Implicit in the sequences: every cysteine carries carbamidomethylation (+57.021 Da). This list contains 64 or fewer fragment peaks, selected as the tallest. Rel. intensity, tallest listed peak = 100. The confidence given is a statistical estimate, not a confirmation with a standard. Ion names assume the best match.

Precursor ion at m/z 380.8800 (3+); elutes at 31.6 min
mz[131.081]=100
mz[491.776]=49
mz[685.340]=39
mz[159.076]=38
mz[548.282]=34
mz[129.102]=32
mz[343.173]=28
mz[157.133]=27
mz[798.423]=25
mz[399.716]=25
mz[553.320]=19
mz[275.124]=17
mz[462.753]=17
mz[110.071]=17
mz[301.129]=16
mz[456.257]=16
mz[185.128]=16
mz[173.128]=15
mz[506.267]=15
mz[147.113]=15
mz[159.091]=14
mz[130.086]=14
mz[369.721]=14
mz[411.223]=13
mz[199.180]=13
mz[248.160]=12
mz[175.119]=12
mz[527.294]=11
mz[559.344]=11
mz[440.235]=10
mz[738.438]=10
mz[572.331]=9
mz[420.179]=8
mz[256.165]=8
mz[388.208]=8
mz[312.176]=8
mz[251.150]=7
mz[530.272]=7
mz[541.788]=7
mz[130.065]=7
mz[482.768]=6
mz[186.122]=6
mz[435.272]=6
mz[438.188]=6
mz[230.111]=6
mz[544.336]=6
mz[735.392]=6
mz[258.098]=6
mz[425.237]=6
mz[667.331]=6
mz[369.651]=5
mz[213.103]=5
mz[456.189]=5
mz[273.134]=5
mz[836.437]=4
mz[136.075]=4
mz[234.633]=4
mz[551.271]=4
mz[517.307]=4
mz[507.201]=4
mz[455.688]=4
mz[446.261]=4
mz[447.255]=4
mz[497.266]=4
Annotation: 147.113 [y1+ +K]; 248.160 [y2+ +T]; 411.223 [y3+ +Y]; 548.282 [y4+ +H]; 685.340 [y5+ +H]; 343.173 [y5++]; 798.423 [y6+ +I]; 399.716 [y6++]; 456.257 [y7++ +L]; 491.776 [y8++ +A]; 527.294 [y9++ +A]; 159.076 [b2+ +SA]; 230.111 [b3+ +A]; 129.102 [y1-H2O+]; 130.086 [y1-NH3+]; 530.272 [y4-H2O+]; 667.331 [y5-H2O+]; 447.255 [y7-H2O++]; 482.768 [y8-H2O++]; 131.081 [a2+]; 157.133 [internal AL-CO]; 185.128 [internal AL]; 251.150 [internal IH]; 256.165 [internal AAL]; 273.134 [internal HY-CO]; 275.124 [internal HH]; 301.129 [internal HY]; 388.208 [internal IHH]; 435.272 [internal ALIH]; 438.188 [internal HHY]; 551.271 [internal IHHY]; 110.071 [immonium H]; 136.075 [immonium Y]
Peptide candidates:
1. SAALIHHYTK (90%)
Formula: C52H81N15O14; Calculated monoisotopic mass: 1139.6087 Da; Precursor mass error: +8.3 ppm; Intensity explained: 71%; Backbone bonds with an ion: 9 of 9; From protein: 4-hydroxy-2-oxoglutarate aldolase, mitochondrial (HOGA1, Q86XE5); Location: 147-156; Species: Homo sapiens; Precursor neutral mass: 1139.618 Da

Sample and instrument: Sample: Homo sapiens. Spectra were acquired by HCD fragmentation.